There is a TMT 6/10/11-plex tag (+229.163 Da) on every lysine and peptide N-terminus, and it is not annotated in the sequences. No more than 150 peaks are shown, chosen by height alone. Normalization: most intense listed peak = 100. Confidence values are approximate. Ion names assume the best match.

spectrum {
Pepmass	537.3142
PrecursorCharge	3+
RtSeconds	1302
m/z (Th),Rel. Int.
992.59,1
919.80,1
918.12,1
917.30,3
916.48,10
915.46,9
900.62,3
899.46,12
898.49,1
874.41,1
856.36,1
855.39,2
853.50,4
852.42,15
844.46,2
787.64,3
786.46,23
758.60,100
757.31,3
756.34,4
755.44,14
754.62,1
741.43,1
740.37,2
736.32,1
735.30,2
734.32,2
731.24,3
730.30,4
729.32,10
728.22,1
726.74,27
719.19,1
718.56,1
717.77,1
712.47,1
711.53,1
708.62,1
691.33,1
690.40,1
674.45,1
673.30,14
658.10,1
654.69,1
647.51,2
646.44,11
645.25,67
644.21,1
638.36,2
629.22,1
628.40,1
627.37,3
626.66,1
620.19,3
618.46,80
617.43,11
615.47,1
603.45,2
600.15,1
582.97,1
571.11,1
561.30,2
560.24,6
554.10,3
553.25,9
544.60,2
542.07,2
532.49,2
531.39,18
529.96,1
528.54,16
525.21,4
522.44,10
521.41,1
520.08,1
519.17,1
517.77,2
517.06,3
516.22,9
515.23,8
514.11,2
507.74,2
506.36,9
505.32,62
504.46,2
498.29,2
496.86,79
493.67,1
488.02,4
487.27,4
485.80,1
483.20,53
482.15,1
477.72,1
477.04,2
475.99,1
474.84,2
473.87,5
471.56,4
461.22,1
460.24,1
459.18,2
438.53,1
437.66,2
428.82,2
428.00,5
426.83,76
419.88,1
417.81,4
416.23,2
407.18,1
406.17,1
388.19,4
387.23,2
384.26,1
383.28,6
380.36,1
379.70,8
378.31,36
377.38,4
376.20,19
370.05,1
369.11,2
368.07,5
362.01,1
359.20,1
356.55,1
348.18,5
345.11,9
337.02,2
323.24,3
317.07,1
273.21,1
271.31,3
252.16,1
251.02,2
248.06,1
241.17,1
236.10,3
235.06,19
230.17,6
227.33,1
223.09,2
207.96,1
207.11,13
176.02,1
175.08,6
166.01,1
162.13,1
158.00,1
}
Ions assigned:
| m/z | ion |
|---|---|
| 376.20 | y1 |
| 505.32 | y2 |
| 618.46 | y3 |
| 755.44 | y4 |
| 378.31 | y4²⁺ |
| 852.42 | y5 |
| 426.83 | y5²⁺ |
| 483.20 | y6²⁺ |
| 388.19 | b2 |
| 516.22 | b3 |
| 645.25 | b4 |
| 758.60 | b5 |
| 379.70 | b5²⁺ |
| 855.39 | b6 |
| 496.86 | b7²⁺ |
| 553.25 | b8²⁺ |
| 487.27 | y2-H2O |
| 627.37 | b4-H2O |
| 531.39 | p-H2O³⁺ |
| 377.38 | y1 iso1 |
| 506.36 | y2 iso1 |
| 517.06 | b3 iso1 |
| 628.40 | b4-H2O iso1 |
| 646.44 | b4 iso1 |
| 756.34 | y4 iso1 |
| 853.50 | y5 iso1 |
| 856.36 | b6 iso1 |
Candidate: SAQELPHIEK, probability 99%
PTMs: only the fixed ones; Molecular formula: C66[13C]8H122N16[15N]2O21; Precursor mass error: -2.1 ppm; Share of listed intensity explained: 64%; Backbone bonds with an ion: 8 of 9; Protein match: Nuclear factor of activated T-cells, cytoplasmic 3 (NFATC3, Q12968); Species: Homo sapiens; Neutral mass: 1608.921 Da; Residues whose order the peaks leave open: S1-A2

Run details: The sample was taken from Homo sapiens. The sample: material: nuclear lysate; extract: streptavidin enrichment of biotin-tagged chromatin proteins. The sample was digested using trypsin. Fragmentation by CID; spectra measured on LTQ Orbitrap. Expect fragment mass errors of up to 0.5 m/z.